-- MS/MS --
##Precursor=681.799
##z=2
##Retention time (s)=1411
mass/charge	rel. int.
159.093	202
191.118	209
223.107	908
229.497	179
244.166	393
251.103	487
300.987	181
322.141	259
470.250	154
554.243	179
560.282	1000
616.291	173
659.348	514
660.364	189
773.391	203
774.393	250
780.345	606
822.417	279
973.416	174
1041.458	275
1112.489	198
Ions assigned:
y4: 554.243
y6: 780.345
y8: 1041.458
y9: 1112.489
b2: 251.103
b3: 322.141
a2: 223.107
ID: SYAFNPEN[+0.9840]YEK (prob. 0.75)

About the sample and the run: Biotin labelling (50 µM); streptavidin bead enrichment; SP3 tryptic digestion; nanoLC on HSS-T3 C18 with a 40-min gradient; Orbitrap Exploris 480 positive-mode DDA Top10; label-free quantification in MaxQuant; three technical replicates. Sample details: organism: Plasmodium falciparum; strain: NF54; extract: streptavidin pull-down of biotinylated proteins; method: nanoLC-MS/MS Orbitrap Exploris 480 DDA positive mode. Protein digestion was performed with trypsin. Fragmentation | HCD.